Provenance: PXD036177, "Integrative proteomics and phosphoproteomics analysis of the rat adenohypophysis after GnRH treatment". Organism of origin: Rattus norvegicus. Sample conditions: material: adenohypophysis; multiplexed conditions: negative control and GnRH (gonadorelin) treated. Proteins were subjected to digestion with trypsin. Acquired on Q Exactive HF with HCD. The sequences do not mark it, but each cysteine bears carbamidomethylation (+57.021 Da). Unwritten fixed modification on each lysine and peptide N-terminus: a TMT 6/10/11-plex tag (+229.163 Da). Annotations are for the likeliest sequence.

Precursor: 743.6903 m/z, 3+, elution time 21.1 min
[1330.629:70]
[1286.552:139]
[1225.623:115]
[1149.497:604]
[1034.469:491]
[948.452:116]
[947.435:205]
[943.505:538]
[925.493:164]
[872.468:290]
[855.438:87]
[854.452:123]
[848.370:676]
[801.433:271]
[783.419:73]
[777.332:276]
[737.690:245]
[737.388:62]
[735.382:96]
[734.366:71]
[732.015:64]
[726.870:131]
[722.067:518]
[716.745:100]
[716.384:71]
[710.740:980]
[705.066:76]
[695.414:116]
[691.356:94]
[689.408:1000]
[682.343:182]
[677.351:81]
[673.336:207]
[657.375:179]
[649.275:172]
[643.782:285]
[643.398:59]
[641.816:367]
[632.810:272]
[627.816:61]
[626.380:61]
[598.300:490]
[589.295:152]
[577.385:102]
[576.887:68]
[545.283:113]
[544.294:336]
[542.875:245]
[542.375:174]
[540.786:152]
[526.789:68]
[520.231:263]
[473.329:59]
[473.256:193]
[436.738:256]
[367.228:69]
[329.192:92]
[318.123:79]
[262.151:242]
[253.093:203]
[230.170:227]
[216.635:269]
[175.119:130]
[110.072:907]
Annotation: nothing assigned
Ranking: no confident match
Neutral mass: 2228.049 Da